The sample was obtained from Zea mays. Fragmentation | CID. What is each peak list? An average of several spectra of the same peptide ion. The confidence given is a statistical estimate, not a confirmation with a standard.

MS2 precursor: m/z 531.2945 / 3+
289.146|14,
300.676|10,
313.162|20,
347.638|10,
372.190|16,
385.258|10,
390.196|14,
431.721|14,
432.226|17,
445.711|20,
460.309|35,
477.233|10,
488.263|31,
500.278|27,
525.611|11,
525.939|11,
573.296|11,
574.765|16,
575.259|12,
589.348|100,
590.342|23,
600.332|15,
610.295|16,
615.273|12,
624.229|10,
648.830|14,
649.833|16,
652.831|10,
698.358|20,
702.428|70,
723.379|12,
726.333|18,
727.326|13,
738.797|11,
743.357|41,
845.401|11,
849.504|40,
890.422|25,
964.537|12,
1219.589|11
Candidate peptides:
1. KKQDQDFIESLIK, probability 99%
Modifications: none | Calculated monoisotopic mass: 1590.8617 Da | Explained intensity: 66% | Cleavages seen: 9 of 12 | Order not shown by the fragments: K1-Q3
Explained peaks: b6^2+ 372.190, b3 385.258, internal FIE 390.196, b7^2+ 445.711, y4 460.309, internal FIES 477.233, b4 500.278, parent-17^3+ 525.611, parent-17^3+ 13C 525.939, y5 589.348, y5 13C 590.342, b10^2+ 610.295, y6 702.428, b12^2+ 723.379, b6-17 726.333, b6-17 13C 727.326, b6 743.357, y7 849.504, b7 890.422, y8 964.537, b10 1219.589